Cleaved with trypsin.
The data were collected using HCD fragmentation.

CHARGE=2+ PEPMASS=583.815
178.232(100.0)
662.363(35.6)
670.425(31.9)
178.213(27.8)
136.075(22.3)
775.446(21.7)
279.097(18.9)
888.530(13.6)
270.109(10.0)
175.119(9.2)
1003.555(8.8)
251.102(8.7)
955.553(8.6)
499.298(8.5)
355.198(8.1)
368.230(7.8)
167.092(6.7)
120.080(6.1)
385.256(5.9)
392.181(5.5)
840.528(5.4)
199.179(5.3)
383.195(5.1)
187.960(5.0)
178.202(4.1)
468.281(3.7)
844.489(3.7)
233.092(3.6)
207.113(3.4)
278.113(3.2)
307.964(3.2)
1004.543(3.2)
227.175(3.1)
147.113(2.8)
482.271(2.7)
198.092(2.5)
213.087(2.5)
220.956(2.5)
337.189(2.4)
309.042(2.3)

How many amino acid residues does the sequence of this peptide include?
9 residues in total.

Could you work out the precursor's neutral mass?
Mass (neutral) 1165.615 Da, computed as (m/z − 1.00728) × 2.

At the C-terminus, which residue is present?
That is arginine (R).

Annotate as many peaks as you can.
175.119 [y1 +R], 385.256 [y3 +PL], 499.298 [y4 +N], 662.363 [y5 +Y], 775.446 [y6 +L], 888.530 [y7 +L], 1003.555 [y8 +D], 279.097 [b2 +YD], 392.181 [b3 +L], 368.230 [y3-17], 482.271 [y4-17], 251.102 [a2], 136.075 [imm(Y)]

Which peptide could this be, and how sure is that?
1. YDLLYNPLR	confident, 99%

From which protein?
Calcineurin-binding protein 1 (CABIN1, F4JV59), residues 1134 to 1142 (not unique: other genes encoding it, 3).

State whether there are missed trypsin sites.
No missed cleavages.

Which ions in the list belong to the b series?
b2 and b3.

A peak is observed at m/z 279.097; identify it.
That peak, m/z 279.097, is b2: the first 2 residues (YD), charge 1+.